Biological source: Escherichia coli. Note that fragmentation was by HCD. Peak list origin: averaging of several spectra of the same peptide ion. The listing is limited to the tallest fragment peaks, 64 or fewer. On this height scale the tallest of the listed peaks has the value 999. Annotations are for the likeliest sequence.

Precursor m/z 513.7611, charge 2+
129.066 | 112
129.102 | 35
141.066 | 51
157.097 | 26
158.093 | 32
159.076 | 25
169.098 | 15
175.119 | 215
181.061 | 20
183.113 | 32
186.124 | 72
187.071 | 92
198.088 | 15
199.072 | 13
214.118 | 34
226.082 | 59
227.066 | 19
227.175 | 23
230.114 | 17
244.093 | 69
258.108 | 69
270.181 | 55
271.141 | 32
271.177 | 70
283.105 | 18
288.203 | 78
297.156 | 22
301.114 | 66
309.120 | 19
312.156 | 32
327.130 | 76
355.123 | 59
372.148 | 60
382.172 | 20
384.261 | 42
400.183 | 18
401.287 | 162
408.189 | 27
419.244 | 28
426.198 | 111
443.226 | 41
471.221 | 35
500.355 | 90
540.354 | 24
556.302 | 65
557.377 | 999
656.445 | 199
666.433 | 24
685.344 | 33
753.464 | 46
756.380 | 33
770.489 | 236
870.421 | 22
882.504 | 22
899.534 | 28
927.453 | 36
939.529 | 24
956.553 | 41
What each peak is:
y1: 175.119
y2: 288.203
y3: 419.244
y4: 556.302
y5: 685.344
y6: 756.380
y7: 870.421
y8: 927.453
b2: 157.097
b3: 271.141
b5: 471.221
y1-NH3: 158.093
y2-NH3: 271.177
a2: 129.102
a5: 443.226
Interpretation: VGNAEHMLR
Match confidence: confident
PTMs: none | Theoretical neutral mass: 1025.5076 Da | Cleavages seen: 8 of 8 | From protein: Large ribosomal subunit protein uL2 (rplB, P60422)